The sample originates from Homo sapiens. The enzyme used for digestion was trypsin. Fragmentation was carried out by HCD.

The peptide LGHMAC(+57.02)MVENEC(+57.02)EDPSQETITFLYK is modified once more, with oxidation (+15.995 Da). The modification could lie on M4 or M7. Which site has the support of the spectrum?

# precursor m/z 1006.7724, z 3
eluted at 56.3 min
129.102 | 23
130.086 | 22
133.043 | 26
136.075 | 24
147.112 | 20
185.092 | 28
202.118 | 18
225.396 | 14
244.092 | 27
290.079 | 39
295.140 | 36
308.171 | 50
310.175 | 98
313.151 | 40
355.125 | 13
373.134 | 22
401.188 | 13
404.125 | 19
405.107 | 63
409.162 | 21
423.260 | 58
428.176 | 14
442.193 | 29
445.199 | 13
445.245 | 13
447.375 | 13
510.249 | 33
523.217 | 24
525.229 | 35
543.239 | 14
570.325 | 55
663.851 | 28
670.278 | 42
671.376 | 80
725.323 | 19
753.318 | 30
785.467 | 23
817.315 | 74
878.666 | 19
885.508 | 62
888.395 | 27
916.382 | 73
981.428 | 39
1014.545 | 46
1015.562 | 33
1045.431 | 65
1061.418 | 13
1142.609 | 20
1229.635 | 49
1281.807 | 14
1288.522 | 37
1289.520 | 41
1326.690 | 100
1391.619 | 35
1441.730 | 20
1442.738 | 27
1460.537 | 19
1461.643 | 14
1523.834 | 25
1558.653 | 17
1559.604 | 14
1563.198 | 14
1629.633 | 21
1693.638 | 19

Position of the modification: M7. Written out: LGHMAC(+57.02)M(+15.99)VENEC(+57.02)EDPSQETITFLYK. b5 at 510.249 and b6 at 670.278 can be matched with the modification on M7, but not with it on M4.

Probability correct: 99%
Peak labels: 129.10: y1-H2O, 130.09: y1-NH3, 133.04: C(cam) immonium, 136.08: Y immonium, 147.11: y1, 185.09: PS internal, 244.09: EN internal, 290.08: EC(+57.02) internal, 295.14: PSQ-H2O internal, 308.17: b3, 310.18: y2, 313.15: PSQ internal, 355.13: ENE-H2O internal, 373.13: ENE internal, 404.13: NEC(+57.02) internal, 405.11: C(+57.02)ED internal, 409.16: b7²⁺, 423.26: y3, 428.18: DPSQ internal, 442.19: PSQE internal, 510.25: b5, 523.22: b9²⁺, 543.24: PSQET internal, 570.33: y4, 663.85: y11²⁺, 670.28: b6, 671.38: y5, 753.32: b7-CH4SO, 817.32: b7, 885.51: y7, 916.38: b8, 981.43: b9-CH4SO, 1014.55: y8, 1045.43: b9, 1142.61: y9, 1229.64: y10, 1288.52: b11, 1289.52: b22-H2O²⁺, 1326.69: y11, 1441.73: y12, 1442.74: y12 13C